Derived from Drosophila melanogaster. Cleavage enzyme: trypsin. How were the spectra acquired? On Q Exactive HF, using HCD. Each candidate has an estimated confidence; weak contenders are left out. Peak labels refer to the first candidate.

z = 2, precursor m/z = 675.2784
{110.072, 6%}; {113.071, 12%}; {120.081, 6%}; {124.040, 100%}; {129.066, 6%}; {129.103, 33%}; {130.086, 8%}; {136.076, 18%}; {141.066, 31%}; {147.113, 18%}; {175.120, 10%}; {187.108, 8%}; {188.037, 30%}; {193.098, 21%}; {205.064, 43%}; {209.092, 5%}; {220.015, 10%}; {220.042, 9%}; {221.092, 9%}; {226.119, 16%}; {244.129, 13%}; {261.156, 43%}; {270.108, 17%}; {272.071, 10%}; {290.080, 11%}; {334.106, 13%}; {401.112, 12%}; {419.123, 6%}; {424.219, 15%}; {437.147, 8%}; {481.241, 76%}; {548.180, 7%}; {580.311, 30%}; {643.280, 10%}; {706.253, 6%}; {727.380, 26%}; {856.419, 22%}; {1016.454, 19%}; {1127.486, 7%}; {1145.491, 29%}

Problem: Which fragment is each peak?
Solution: y1 +K at 147.113, y2 +N at 261.156, y3 +Y at 424.219, y4 +G at 481.241, y5 +V at 580.311, y6 +F at 727.380, y7 +E at 856.419, y8 +C(cam) at 1016.454, y9 +E at 1145.491, b2 +GM(ox) at 205.064, b3 +E at 334.106, y1-H2O at 129.103, y1-NH3 at 130.086, y2-NH3 at 244.129, y9-H2O at 1127.486, b2-CH4SO at 141.066, b3-CH4SO at 270.108, b6-CH4SO at 706.253, parent-CH4SO++ at 643.280, internal-GY-CO at 193.098, internal-GY at 221.092, internal-EC(cam)-H2O at 272.071, internal-EC(cam) at 290.080, internal-EC(cam)E-H2O at 401.112, internal-EC(cam)E at 419.123, internal-C(cam)EF at 437.147, F immonium at 120.081, Y immonium at 136.076

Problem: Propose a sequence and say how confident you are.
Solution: {"GM(ox)EC(cam)EFVGYNK": "99%"}